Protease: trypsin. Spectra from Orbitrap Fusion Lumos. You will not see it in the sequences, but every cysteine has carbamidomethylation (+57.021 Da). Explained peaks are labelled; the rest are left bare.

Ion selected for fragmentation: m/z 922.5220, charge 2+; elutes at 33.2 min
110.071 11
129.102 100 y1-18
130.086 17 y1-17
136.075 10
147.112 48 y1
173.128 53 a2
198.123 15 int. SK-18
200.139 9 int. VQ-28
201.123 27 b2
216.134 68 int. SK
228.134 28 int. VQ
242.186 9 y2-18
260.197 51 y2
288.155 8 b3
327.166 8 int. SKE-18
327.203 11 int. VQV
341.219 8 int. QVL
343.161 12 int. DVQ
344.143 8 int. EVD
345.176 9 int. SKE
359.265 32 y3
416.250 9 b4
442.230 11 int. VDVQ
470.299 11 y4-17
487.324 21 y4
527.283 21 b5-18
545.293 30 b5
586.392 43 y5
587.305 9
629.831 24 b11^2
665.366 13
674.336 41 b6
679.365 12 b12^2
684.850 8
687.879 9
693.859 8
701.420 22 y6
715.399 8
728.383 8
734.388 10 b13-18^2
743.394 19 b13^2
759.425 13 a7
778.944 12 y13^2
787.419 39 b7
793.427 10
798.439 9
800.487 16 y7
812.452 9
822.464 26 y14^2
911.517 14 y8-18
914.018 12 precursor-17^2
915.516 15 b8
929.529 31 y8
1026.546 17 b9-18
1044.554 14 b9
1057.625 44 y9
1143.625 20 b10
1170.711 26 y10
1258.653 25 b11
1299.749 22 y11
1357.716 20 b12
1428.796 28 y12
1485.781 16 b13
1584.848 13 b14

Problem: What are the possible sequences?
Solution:
#1 SLSKEELKEVDVQVLK (0.99)

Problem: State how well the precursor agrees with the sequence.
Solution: Taking 922.5224 as the calculated m/z, the error equals -0.4 ppm.

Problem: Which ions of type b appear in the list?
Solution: b2, b3, b4, b5, b6, b7, b8, b9, b10, b11, b12, b13 and b14.

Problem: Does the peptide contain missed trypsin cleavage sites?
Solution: 2 left uncut: after K4 and K8.

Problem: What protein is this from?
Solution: Uncharacterized protein (CTM46_03220, A0A2D3LJ10), residues 127 to 142; number of other genes with the same peptide: 9.